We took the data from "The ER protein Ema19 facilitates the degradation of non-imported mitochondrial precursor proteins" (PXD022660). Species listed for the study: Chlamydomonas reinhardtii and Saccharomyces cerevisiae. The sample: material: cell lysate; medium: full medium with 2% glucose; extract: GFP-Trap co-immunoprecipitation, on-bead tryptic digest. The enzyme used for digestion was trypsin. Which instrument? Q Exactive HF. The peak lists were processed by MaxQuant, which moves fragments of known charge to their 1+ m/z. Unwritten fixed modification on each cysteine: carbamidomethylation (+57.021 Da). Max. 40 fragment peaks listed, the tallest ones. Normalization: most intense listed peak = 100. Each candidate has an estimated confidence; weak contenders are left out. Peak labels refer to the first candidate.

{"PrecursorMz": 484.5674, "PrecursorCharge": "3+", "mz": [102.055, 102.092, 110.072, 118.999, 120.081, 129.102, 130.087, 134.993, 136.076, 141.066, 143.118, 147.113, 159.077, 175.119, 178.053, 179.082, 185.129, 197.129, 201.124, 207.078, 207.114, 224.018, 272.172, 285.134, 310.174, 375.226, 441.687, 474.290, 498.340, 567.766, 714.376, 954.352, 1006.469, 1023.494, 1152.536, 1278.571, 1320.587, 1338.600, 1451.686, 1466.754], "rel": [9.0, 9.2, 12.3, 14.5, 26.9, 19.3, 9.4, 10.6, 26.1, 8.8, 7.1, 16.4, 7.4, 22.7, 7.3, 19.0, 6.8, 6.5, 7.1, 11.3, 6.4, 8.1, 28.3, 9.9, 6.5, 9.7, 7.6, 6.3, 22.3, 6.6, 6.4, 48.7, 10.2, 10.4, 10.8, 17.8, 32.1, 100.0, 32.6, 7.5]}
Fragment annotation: no assignments
Sequence: no peptide assigned